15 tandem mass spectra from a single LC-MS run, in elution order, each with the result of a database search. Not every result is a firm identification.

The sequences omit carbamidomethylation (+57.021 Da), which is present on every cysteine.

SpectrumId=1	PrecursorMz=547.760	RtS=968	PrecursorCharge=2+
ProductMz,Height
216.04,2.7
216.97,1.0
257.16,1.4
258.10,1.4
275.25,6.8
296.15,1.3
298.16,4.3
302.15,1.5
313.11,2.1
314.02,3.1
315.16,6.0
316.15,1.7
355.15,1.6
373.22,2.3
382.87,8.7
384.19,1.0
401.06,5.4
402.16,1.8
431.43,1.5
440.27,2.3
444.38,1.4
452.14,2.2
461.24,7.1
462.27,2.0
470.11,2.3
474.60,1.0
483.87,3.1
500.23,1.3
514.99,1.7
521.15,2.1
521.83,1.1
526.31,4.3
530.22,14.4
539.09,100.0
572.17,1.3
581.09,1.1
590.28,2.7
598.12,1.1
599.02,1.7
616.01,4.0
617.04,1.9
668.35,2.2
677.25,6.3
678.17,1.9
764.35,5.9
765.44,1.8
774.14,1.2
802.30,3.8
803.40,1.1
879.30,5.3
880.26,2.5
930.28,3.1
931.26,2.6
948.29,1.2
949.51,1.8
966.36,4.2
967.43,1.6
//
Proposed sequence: QSDSSEWKK
Confidence in the match: 99%
Theoretical neutral mass: 1093.5040 Da
Fragment ions:
* 275.25 = y2 +KK
* 461.24 = y3 +W
* 590.28 = y4 +E
* 677.25 = y5 +S
* 764.35 = y6 +S
* 382.87 = y6²⁺
* 879.30 = y7 +D
* 440.27 = y7²⁺
* 966.36 = y8 +S
* 483.87 = y8²⁺
* 216.04 = b2 +QS
* 313.11 = b3-H2O
* 314.02 = b3-NH3
* 401.06 = b4-NH3
* 802.30 = b7-H2O
* 930.28 = b8-H2O
* 539.09 = p-H2O²⁺
* 402.16 = b4-NH3+i
* 462.27 = y3+i
* 678.17 = y5+i
* 765.44 = y6+i
* 803.40 = b7-H2O+i
* 880.26 = y7+i
* 967.43 = y8+i

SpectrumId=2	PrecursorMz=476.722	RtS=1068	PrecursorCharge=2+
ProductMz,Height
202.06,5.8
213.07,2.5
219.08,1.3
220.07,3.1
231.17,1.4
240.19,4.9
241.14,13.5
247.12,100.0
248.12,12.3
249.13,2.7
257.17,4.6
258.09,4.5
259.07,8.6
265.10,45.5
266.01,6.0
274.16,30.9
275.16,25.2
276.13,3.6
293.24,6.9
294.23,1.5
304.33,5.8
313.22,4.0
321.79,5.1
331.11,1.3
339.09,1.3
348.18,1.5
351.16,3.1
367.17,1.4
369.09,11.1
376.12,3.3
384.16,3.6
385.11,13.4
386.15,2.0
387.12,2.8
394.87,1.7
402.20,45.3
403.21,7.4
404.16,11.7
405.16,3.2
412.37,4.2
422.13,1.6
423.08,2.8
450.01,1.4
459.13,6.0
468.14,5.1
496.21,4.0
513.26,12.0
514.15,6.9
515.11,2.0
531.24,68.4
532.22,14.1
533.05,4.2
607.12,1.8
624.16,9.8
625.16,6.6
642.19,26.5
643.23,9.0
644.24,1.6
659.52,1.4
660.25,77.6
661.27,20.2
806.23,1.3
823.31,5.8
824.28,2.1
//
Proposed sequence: EYEEQVR
Confidence in the match: 99%
Theoretical neutral mass: 951.4298 Da
Fragment ions:
* 274.16 = y2 +VR
* 402.20 = y3 +Q
* 531.24 = y4 +E
* 660.25 = y5 +E
* 823.31 = y6 +Y
* 384.16 = y3-H2O
* 385.11 = y3-NH3
* 513.26 = y4-H2O
* 642.19 = y5-H2O
* 404.16 = b3-H2O
* 265.10 = a2
* 386.15 = y3-NH3+i
* 403.21 = y3+i
* 405.16 = b3-H2O+i
* 532.22 = y4+i
* 661.27 = y5+i
* 824.28 = y6+i

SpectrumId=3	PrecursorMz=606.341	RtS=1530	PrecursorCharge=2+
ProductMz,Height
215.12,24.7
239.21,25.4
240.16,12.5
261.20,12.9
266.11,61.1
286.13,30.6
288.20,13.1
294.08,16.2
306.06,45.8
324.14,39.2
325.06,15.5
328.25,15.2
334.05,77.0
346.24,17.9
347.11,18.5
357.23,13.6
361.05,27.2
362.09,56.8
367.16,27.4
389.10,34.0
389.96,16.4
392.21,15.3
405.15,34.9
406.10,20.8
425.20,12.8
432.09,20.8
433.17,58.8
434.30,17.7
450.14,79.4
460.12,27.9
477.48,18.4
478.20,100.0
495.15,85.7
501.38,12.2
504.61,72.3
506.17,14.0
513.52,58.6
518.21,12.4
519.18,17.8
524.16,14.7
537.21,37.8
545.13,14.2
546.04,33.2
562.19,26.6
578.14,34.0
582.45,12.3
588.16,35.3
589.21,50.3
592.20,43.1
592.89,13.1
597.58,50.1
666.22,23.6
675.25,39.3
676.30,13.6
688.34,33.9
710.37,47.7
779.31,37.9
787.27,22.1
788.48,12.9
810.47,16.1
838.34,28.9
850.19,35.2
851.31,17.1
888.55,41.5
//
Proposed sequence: SVHTVVSIGGGAK
Confidence in the match: 99%
Theoretical neutral mass: 1210.6670 Da
Fragment ions:
* 389.10 = y5
* 589.21 = y7 +SI
* 688.34 = y8 +V
* 888.55 = y10 +TV
* 513.52 = y11²⁺ +H
* 324.14 = b3 +SVH
* 425.20 = b4 +T
* 524.16 = b5 +V
* 710.37 = b7 +VS
* 506.17 = b5-H2O
* 597.58 = p-H2O²⁺

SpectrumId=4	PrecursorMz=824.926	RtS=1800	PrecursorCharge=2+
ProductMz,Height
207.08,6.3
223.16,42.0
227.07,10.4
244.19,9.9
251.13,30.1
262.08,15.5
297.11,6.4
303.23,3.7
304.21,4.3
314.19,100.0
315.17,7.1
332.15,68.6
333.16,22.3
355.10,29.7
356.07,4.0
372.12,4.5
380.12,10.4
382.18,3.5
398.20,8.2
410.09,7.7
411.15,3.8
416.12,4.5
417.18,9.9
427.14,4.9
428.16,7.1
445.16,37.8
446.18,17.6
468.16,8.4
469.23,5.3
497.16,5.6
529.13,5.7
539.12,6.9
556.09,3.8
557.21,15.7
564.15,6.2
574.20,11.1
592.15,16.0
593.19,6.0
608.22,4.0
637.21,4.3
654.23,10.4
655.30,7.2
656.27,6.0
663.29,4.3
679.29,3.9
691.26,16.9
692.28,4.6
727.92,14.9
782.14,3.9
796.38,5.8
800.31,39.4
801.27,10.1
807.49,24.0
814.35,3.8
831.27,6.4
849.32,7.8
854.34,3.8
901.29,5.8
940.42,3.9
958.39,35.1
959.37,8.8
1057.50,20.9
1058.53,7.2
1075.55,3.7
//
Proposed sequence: GHHIFVGTPEQLADK
Confidence in the match: 99%
Theoretical neutral mass: 1647.8369 Da
Fragment ions:
* 262.08 = y2 +DK
* 446.18 = y4 +LA
* 800.31 = y7 +PEQ
* 958.39 = y9 +GT
* 1057.50 = y10 +V
* 727.92 = y13²⁺ +HIF
* 796.38 = y14²⁺ +H
* 332.15 = b3 +GHH
* 445.16 = b4 +I
* 592.15 = b5 +F
* 691.26 = b6 +V
* 849.32 = b8 +GT
* 1075.55 = b10 +PE
* 557.21 = y5-NH3
* 940.42 = y9-H2O
* 314.19 = b3-H2O
* 427.14 = b4-H2O
* 831.27 = b8-H2O
* 304.21 = a3
* 417.18 = a4
* 564.15 = a5
* 663.29 = a6
* 574.20 = b5-H2O or y5
* 593.19 = b5+i
* 692.28 = b6+i
* 801.27 = y7+i
* 959.37 = y9+i
* 1058.53 = y10+i

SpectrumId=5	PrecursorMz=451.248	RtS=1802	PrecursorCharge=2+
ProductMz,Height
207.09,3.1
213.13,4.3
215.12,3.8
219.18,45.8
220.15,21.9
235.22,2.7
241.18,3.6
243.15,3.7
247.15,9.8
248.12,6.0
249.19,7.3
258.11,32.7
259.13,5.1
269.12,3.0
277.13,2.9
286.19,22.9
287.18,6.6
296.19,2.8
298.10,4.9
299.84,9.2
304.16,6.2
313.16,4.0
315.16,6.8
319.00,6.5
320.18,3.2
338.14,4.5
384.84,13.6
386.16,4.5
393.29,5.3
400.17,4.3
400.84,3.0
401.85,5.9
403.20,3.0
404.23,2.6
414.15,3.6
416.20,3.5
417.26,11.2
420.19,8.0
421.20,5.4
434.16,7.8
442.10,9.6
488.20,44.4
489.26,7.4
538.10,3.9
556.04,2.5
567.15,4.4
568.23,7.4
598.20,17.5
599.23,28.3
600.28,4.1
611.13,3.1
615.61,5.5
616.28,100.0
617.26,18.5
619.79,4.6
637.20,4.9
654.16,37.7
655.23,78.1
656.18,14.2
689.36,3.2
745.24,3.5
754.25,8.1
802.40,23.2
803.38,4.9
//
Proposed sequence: VWQALER
Confidence in the match: 99%
Theoretical neutral mass: 900.4818 Da
Fragment ions:
* 304.16 = y2 +ER
* 417.26 = y3 +L
* 488.20 = y4 +A
* 616.28 = y5 +Q
* 802.40 = y6 +W
* 286.19 = b2 +VW
* 414.15 = b3 +Q
* 598.20 = b5 +AL
* 400.17 = y3-NH3
* 599.23 = y5-NH3
* 258.11 = a2
* 386.16 = a3
* 442.10 = p-H2O²⁺
* 489.26 = y4+i
* 600.28 = y5-NH3+i
* 617.26 = y5+i
* 803.38 = y6+i

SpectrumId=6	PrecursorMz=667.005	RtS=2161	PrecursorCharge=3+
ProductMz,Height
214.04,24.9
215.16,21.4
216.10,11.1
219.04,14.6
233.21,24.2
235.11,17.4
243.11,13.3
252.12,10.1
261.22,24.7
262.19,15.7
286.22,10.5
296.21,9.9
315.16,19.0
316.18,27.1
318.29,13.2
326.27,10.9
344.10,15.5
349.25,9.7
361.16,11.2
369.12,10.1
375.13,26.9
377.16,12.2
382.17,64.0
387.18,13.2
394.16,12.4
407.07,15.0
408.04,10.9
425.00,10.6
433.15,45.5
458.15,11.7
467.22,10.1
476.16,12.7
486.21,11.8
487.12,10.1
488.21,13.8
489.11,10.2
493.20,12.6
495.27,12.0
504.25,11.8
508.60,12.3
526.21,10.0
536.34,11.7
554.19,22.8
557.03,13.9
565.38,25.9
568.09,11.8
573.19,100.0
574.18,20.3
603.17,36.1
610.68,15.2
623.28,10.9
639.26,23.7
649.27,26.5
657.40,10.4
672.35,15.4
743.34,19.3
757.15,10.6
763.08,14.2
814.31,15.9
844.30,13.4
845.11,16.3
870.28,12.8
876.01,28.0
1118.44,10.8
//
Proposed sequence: NVTQGEQIPAM(+15.99)AAVPPTMK
Confidence in the match: 99%
Theoretical neutral mass: 1997.9914 Da
Fragment ions:
* 476.16 = y4
* 573.19 = y5 +P
* 672.35 = y6 +V
* 743.34 = y7 +A
* 814.31 = y8 +A
* 565.38 = y11²⁺ +PAM(+15.99)
* 214.04 = b2 +NV
* 315.16 = b3 +T
* 870.28 = b8
* 361.16 = y3-H2O
* 458.15 = y4-H2O
* 574.18 = y5+i

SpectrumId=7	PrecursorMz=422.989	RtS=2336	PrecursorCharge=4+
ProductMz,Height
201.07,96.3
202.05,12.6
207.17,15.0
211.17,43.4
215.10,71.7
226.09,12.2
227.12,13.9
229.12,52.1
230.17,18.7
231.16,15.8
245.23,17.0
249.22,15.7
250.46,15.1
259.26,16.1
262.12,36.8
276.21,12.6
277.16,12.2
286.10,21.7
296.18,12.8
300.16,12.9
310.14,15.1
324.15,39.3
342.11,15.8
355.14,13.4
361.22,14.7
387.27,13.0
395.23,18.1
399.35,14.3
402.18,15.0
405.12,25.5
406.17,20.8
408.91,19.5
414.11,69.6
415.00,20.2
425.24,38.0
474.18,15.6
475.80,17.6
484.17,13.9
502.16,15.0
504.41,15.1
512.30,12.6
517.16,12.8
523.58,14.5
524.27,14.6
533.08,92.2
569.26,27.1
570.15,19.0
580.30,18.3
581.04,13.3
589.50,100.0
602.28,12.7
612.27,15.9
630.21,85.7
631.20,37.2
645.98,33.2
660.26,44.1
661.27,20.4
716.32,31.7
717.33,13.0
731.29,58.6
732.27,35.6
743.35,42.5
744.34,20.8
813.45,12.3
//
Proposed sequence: GIDLIIGGHTHTLVDK
Confidence in the match: 99%
Theoretical neutral mass: 1687.9257 Da
Fragment ions:
* 262.12 = y2 +DK
* 361.22 = y3 +V
* 474.18 = y4 +L
* 813.45 = y7 +THT
* 475.80 = y8²⁺ +H
* 504.41 = y9²⁺ +G
* 533.08 = y10²⁺ +G
* 589.50 = y11²⁺ +I
* 645.98 = y12²⁺ +I
* 286.10 = b3 +GID
* 399.35 = b4 +L
* 512.30 = b5 +I

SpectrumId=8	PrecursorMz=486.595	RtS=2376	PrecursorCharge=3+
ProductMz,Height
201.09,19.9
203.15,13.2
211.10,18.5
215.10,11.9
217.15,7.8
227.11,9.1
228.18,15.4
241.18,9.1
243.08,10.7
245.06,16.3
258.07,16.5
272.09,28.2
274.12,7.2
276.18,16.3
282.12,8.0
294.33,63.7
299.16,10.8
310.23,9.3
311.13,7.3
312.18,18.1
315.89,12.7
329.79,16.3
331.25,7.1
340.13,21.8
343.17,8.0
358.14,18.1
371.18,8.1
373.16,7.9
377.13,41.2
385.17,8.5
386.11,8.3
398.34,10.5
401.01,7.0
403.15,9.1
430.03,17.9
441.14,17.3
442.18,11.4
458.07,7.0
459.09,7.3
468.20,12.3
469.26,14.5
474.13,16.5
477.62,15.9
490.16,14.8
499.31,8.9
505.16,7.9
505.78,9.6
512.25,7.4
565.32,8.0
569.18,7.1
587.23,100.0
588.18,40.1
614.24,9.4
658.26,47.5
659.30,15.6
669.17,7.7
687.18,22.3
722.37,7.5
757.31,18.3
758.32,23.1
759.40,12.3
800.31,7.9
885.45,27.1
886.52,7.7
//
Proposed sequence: AMAEAVGGLAPITEK
Confidence in the match: 99%
Theoretical neutral mass: 1456.7596 Da
Fragment ions:
* 276.18 = y2 +EK
* 377.13 = y3 +T
* 490.16 = y4 +I
* 587.23 = y5 +P
* 294.33 = y5²⁺
* 658.26 = y6 +A
* 329.79 = y6²⁺
* 885.45 = y9 +GGL
* 203.15 = b2 +AM
* 274.12 = b3 +A
* 403.15 = b4 +E
* 474.13 = b5 +A
* 687.18 = b8 +VGG
* 800.31 = b9 +L
* 258.07 = y2-H2O
* 569.18 = y5-H2O
* 669.17 = b8-H2O
* 588.18 = y5+i
* 659.30 = y6+i
* 886.52 = y9+i

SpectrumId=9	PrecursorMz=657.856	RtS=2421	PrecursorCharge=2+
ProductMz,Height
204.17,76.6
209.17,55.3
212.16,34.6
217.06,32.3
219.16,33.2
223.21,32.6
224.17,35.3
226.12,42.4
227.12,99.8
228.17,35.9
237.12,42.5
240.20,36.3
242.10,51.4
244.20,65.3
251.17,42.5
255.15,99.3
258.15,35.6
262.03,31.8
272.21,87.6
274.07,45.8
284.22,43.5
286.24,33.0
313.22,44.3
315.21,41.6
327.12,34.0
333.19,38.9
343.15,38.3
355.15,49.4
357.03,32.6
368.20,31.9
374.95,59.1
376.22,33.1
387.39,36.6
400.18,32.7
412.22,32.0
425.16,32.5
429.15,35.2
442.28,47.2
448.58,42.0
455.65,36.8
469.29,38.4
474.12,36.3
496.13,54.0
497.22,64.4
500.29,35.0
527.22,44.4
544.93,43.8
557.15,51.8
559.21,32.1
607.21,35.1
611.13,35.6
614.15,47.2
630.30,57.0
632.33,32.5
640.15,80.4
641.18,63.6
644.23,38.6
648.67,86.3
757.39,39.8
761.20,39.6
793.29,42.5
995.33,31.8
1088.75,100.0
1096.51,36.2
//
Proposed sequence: none found

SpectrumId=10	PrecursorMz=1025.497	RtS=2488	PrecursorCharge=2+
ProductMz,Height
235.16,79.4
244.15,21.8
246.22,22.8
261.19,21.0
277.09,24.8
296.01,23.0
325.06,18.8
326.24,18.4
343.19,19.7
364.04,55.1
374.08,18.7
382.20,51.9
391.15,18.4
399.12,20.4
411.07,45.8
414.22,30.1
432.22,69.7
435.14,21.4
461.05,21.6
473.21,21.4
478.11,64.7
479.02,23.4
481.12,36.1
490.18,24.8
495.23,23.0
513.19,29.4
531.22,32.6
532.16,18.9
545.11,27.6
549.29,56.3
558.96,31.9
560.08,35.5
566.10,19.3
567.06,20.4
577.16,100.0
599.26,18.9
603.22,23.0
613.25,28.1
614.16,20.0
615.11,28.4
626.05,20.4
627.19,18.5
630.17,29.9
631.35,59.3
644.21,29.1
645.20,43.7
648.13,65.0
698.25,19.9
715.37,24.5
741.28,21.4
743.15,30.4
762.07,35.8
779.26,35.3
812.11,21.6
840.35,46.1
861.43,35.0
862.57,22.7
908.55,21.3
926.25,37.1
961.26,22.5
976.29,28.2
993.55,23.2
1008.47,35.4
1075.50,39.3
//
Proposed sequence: SM(+15.99)ENVAMPVVDSENVSVVK
Confidence in the match: 99%
Theoretical neutral mass: 2048.9758 Da
Fragment ions:
* 246.22 = y2 +VK
* 432.22 = y4 +SV
* 531.22 = y5 +V
* 645.20 = y6 +N
* 861.43 = y8 +SE
* 1075.50 = y10 +VD
* 908.55 = y17²⁺
* 235.16 = b2 +SM(+15.99)
* 364.04 = b3 +E
* 478.11 = b4 +N
* 577.16 = b5 +V
* 648.13 = b6 +A
* 779.26 = b7 +M
* 461.05 = b4-NH3
* 630.17 = b6-H2O
* 479.02 = b4+i
* 862.57 = y8+i

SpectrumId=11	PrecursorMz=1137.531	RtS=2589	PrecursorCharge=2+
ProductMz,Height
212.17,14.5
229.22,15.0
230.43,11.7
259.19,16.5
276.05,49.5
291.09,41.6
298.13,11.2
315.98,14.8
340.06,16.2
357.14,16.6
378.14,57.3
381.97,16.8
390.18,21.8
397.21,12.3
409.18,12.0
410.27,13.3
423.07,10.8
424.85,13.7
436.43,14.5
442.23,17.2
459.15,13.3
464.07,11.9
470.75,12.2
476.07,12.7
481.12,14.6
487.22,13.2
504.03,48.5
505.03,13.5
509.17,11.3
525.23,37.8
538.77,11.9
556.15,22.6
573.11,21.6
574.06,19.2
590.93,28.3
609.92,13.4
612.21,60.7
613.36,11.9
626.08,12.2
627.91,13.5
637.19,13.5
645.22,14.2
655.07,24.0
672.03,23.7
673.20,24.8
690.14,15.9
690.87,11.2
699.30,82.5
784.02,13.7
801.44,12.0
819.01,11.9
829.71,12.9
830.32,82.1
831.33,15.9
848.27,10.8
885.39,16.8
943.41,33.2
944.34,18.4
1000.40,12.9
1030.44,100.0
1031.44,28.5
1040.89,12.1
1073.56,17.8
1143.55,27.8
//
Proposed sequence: M(+15.99)QNNSVQQANISIMSSFSGSK
Confidence in the match: 99%
Theoretical neutral mass: 2273.0416 Da
Fragment ions:
* 291.09 = y3 +GSK
* 378.14 = y4 +S
* 525.23 = y5 +F
* 612.21 = y6 +S
* 699.30 = y7 +S
* 830.32 = y8 +M
* 943.41 = y9 +I
* 1030.44 = y10 +S
* 1143.55 = y11 +I
* 276.05 = b2 +M(+15.99)Q
* 390.18 = b3 +N
* 504.03 = b4 +N
* 690.14 = b6 +SV
* 573.11 = b5-H2O
* 673.20 = b6-NH3
* 1000.40 = b9-NH3
* 476.07 = a4
* 505.03 = b4+i
* 613.36 = y6+i
* 831.33 = y8+i
* 944.34 = y9+i
* 1031.44 = y10+i

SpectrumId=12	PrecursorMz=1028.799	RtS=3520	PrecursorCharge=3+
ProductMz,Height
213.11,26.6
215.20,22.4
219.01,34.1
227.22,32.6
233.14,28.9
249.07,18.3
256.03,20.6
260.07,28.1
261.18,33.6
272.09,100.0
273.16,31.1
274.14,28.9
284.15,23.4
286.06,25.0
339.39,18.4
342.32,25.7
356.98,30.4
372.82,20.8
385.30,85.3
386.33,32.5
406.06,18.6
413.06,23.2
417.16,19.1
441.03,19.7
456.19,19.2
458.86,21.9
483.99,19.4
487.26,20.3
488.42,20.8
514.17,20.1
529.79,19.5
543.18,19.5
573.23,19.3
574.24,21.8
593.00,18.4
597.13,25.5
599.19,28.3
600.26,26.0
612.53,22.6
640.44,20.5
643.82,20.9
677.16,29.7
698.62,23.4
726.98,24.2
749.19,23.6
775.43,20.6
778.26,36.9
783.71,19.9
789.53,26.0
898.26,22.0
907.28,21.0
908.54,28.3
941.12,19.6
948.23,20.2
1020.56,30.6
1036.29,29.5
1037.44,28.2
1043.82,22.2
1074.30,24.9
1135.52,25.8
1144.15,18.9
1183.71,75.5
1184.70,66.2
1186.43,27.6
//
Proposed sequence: AFFSNGDVEEGFQASDTVFEETYELPR
Confidence in the match: 90%
Theoretical neutral mass: 3083.3672 Da
Fragment ions:
* 272.09 = y2 +PR
* 385.30 = y3 +L
* 514.17 = y4 +E
* 677.16 = y5 +Y
* 778.26 = y6 +T
* 907.28 = y7 +E
* 1036.29 = y8 +E
* 1183.71 = y9 +F
* 219.01 = b2 +AF
* 227.22 = b4²⁺ +FS
* 1184.70 = y9+i

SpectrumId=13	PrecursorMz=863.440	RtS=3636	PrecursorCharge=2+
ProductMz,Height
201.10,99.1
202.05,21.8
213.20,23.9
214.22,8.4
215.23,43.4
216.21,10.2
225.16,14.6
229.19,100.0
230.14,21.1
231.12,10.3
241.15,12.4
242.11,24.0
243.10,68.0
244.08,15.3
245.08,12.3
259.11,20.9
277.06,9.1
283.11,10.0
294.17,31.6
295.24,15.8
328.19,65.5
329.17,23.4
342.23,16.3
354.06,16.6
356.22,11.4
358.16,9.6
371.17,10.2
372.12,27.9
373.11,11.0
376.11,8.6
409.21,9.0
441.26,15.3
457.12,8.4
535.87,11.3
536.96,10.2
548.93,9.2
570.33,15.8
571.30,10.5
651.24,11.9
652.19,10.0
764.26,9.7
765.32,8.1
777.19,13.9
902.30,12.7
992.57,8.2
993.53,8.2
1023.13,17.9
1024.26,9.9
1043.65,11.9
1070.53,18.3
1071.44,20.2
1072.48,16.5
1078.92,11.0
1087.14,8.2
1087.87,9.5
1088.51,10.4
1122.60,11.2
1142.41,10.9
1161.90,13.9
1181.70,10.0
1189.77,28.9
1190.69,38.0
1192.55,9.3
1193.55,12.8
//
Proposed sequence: LQEYAEDILAYLER
Confidence in the match: 90%
Theoretical neutral mass: 1724.8621 Da
Fragment ions:
* 651.24 = y5
* 764.26 = y6 +L
* 992.57 = y8 +DI
* 1192.55 = y10 +AE
* 242.11 = b2 +LQ
* 371.17 = b3 +E
* 225.16 = b2-NH3
* 354.06 = b3-NH3

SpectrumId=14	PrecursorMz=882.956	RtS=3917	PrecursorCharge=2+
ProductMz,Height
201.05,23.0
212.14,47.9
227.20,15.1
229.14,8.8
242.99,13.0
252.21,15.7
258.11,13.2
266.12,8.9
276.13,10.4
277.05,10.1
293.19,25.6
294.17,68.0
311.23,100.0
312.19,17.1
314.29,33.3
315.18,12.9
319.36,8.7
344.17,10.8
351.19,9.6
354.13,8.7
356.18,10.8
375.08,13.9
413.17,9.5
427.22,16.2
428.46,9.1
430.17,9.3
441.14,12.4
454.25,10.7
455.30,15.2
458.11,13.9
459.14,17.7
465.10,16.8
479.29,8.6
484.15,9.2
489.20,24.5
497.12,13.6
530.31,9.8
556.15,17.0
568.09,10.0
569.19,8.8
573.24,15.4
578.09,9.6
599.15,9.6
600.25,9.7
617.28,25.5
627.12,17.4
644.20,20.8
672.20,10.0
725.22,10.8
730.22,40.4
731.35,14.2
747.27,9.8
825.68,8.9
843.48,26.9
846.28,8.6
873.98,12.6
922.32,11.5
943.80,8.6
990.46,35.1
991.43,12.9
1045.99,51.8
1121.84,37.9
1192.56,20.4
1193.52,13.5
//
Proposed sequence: NPVFDAMFILQNVEK
Confidence in the match: 99%
Theoretical neutral mass: 1763.8916 Da
Fragment ions:
* 276.13 = y2 +EK
* 375.08 = y3 +V
* 489.20 = y4 +N
* 617.28 = y5 +Q
* 730.22 = y6 +L
* 843.48 = y7 +I
* 990.46 = y8 +F
* 1121.84 = y9 +M
* 1192.56 = y10 +A
* 212.14 = b2 +NP
* 311.23 = b3 +V
* 458.11 = b4 +F
* 573.24 = b5 +D
* 644.20 = b6 +A
* 922.32 = b8 +MF
* 258.11 = y2-H2O
* 600.25 = y5-NH3
* 293.19 = b3-H2O
* 294.17 = b3-NH3
* 441.14 = b4-NH3
* 556.15 = b5-NH3
* 627.12 = b6-NH3
* 430.17 = a4
* 873.98 = p-H2O²⁺
* 731.35 = y6+i
* 991.43 = y8+i
* 1193.52 = y10+i

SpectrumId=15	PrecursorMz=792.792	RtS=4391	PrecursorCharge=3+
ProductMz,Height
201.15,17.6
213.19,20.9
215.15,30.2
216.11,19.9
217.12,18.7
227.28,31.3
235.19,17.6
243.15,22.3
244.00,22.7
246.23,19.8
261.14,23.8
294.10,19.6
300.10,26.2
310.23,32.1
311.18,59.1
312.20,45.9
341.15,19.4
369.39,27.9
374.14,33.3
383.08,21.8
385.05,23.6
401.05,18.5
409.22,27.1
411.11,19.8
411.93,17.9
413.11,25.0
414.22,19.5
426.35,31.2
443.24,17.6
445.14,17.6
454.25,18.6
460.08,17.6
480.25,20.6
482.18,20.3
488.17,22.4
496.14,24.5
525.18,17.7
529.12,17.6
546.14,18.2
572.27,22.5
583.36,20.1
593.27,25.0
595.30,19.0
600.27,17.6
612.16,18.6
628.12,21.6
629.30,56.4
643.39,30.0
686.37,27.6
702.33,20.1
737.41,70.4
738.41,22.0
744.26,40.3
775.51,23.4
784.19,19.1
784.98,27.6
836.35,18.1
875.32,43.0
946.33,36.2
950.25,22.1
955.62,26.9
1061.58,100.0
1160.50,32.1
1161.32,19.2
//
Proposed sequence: IINIASLLSFQGGILVPAYTASK
Confidence in the match: 90%
Theoretical neutral mass: 2375.3464 Da
Fragment ions:
* 737.41 = y7
* 369.39 = y7²⁺
* 836.35 = y8 +V
* 227.28 = b2 +II
* 341.15 = b3 +N
* 454.25 = b4 +I
* 525.18 = b5 +A
* 629.30 = b12²⁺
* 595.30 = b6-NH3
* 738.41 = y7+i

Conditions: The sample was sourced from Bacillus subtilis subsp. subtilis NCIB 3610 = ATCC 6051 = DSM 10. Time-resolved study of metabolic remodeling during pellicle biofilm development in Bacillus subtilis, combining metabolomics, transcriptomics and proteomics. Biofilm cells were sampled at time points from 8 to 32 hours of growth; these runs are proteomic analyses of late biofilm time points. The sample: strain: NCIB 3610; material: pellicle biofilm cells; time: 28 h. Protease for the digest: trypsin. Ion dissociation was performed by HCD. Low-resolution MS/MS; allow 0.5 m/z on fragment masses.